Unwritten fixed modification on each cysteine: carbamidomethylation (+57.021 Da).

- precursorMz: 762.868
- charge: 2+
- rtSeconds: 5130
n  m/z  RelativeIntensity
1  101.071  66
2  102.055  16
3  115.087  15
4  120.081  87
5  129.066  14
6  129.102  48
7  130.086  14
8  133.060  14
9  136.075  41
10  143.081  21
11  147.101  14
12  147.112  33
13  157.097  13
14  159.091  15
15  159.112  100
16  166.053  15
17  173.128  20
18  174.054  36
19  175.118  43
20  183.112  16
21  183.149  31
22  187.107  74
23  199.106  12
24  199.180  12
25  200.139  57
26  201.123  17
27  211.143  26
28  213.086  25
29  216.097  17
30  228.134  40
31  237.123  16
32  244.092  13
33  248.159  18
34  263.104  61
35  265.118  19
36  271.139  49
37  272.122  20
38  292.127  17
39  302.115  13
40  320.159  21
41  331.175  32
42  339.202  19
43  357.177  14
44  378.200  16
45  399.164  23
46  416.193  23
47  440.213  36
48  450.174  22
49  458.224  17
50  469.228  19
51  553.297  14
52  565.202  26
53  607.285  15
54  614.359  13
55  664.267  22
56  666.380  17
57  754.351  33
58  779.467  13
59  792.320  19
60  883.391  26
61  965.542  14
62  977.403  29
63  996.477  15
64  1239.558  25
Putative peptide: SVVGDALEFGNSW[Oxidation]K
Assignment confidence: fair, 75%
Other possibilities: none of these - speculative, 25%
Identified fragments: [(102.055, "Imm-E"), (120.081, "Imm-F"), (129.102, "y1-H2O"), (130.086, "y1-NH3"), (147.112, "y1"), (159.091, "Imm-W"), (159.112, "a2"), (187.107, "b2"), (244.092, "internal GDA"), (272.122, "internal VGD"), (331.175, "y2-H2O"), (357.177, "internal GDAL"), (440.213, "b5-H2O"), (458.224, "b5"), (607.285, "y5"), (754.351, "y6"), (883.391, "y7"), (996.477, "y8"), (1239.558, "y11")]

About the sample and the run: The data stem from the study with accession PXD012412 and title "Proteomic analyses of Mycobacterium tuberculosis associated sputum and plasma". Species listed for the study: Mycobacterium tuberculosis and Homo sapiens. Sample conditions: extract: FASP tryptic digest. Digest: trypsin. Fragmentation by HCD; spectra measured on Q Exactive.